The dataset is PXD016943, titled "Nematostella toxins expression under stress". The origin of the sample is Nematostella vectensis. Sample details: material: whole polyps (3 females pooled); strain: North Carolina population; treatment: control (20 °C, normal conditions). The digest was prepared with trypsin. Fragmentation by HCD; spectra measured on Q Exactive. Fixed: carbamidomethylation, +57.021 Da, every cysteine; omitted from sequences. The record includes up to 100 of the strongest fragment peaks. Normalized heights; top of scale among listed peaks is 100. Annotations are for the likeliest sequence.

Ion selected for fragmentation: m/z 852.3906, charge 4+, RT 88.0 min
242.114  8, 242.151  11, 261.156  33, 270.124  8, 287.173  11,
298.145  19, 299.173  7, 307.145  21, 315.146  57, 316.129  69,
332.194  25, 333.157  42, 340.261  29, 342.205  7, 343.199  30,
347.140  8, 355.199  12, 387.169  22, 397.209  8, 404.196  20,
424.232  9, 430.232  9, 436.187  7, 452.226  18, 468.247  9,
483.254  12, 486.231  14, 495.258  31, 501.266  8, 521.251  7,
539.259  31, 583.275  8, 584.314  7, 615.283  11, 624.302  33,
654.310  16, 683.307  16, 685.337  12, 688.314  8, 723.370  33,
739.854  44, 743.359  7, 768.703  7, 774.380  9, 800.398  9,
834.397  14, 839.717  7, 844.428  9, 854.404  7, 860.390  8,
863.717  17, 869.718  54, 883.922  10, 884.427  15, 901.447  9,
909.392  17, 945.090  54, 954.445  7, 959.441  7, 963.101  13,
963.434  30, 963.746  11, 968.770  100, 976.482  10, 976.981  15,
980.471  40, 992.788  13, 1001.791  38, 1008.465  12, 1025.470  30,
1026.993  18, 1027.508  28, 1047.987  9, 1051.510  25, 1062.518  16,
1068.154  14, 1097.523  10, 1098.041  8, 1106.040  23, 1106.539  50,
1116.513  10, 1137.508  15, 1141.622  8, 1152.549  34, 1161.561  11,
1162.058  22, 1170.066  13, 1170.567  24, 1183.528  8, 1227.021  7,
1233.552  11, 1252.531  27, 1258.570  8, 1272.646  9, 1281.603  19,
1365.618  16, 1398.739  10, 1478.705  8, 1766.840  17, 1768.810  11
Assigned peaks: 333.157 [y2], 404.196 [y3], 800.398 [y7], 963.434 [y18(2+)], 452.226 [b5], 539.259 [b6], 1047.987 [b20(2+)], 1116.513 [b21(2+)], 869.718 [b25(3+)], 945.090 [b27(3+)], 968.770 [b28(3+)], 1001.791 [b29(3+)], 1025.470 [b30(3+)], 1068.154 [b31(3+)], 315.146 [y2-H2O], 316.129 [y2-NH3], 387.169 [y3-NH3], 486.231 [y4-NH3], 685.337 [y6-H2O], 1365.618 [y13-H2O], 683.307 [y13-H2O(2+)], 1478.705 [y14-H2O], 739.854 [y14-H2O(2+)], 1183.528 [y22-NH3(2+)], 521.251 [b6-H2O], 424.232 [a5], 242.151 [int AVA], 298.145 [int PEA], 299.173 [int NLA], 397.209 [int PEAV], 468.247 [int PEAVA]
Candidates:
- GGLSHSPQMEVSDREGENLAHAGSCPEAVAQW (90%)
Elemental formula: C141H216N44O51S2 | Theoretical neutral mass: 3405.5103 Da | Mass error: +6.8 ppm | Intensity explained: 43% | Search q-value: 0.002 | Species: Nematostella vectensis